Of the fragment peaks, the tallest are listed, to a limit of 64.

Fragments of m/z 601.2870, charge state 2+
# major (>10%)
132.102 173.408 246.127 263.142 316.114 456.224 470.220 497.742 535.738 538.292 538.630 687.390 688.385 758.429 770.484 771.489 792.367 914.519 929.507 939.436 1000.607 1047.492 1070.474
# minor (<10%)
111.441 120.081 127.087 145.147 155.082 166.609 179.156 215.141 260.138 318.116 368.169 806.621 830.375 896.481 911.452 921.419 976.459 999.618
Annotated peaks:
132.102 y1
263.142 y2
976.459 y9
1047.492 y10
155.082 b2
792.367 b9
939.436 b10
470.220 b10^2+
1070.474 b11
535.738 b11^2+
921.419 b10-H2O
127.087 a2
120.081 imm(F)
Rank 1: GPASVHAGDFML [0.80]; or something else [0.20]
Precursor neutral mass: 1200.559 Da

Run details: The biological material was derived from Ferrimicrobium acidiphilum DSM 19497. The sample: strain: DSM 19497; material: cells. Digested with trypsin. For these measurements the instrument was Orbitrap Fusion and fragmentation was done by HCD.